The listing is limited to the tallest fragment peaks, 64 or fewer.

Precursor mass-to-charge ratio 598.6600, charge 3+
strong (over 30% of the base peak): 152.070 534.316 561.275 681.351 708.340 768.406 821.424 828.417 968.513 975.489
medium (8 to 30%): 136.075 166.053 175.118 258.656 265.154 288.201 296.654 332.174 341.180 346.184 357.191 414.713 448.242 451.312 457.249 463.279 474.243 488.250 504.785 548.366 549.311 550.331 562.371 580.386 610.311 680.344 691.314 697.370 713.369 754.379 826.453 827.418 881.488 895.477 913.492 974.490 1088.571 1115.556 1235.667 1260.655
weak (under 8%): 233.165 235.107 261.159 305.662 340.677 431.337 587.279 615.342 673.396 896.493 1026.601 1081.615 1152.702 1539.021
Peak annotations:
175.118  y1
288.201  y2
550.331  y4
713.369  y5
1260.655  y10
463.279  b2
534.316  b3
1081.615  b8
136.075  imm Y
Match: [+304.2054]-GTAYISIAM[+31.9898]YVIR
Estimated confidence: medium, 70%
Close rivals: none found
Measured neutral mass: 1792.958 Da

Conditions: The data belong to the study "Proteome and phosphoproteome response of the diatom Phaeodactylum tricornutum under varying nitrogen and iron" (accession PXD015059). The sample was sourced from Phaeodactylum tricornutum. Conditions of this sample: material: cells. Peptides were produced with trypsin as the protease. Data acquired on LTQ Orbitrap Velos.